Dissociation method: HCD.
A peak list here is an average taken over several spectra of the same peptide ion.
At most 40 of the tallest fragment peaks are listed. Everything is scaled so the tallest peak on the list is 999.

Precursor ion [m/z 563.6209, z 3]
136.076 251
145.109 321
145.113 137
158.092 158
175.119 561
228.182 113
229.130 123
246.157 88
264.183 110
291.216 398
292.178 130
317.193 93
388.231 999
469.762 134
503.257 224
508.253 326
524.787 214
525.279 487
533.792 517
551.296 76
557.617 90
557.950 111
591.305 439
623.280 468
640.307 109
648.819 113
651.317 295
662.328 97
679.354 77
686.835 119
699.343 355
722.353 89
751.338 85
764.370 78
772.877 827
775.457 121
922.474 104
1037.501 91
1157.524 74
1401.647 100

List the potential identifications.
[iTRAQ4plex]-FTDDQYK[iTRAQ4plex]DAAAR
Assignment confidence: secure

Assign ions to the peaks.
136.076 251 immonium Y
145.109 321 whole tag
145.113 137 ?
158.092 158 y1-NH3
175.119 561 y1
228.182 113 ?
229.130 123 y2-NH3
246.157 88 y2
264.183 110 a1
291.216 398 ?
292.178 130 b1
317.193 93 y3
388.231 999 y4
469.762 134 y7(2+)
503.257 224 y5
508.253 326 b3
524.787 214 y8-H2O(2+)
525.279 487 y8-NH3(2+)
533.792 517 y8(2+)
551.296 76 internal YK[iTRAQ4plex]D
557.617 90 precursor-H2O(3+)
557.950 111 precursor-NH3(3+)
591.305 439 y9(2+)
623.280 468 b4
640.307 109 y10-NH3(2+)
648.819 113 y10(2+)
651.317 295 b8(2+)
662.328 97 ?
679.354 77 internal DQYK[iTRAQ4plex]
686.835 119 b9(2+)
699.343 355 y11(2+)
722.353 89 b10(2+)
751.338 85 b5
764.370 78 ?
772.877 827 ?
775.457 121 y6
922.474 104 ?
1037.501 91 ?
1157.524 74 ?
1401.647 100 ?

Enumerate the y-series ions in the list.
y1, y2, y3, y4, y5, y6, y7, y8, y9, y10 and y11.

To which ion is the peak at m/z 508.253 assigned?
m/z 508.253 corresponds to b3, i.e. the first 3 residues (FTD), charge 1+.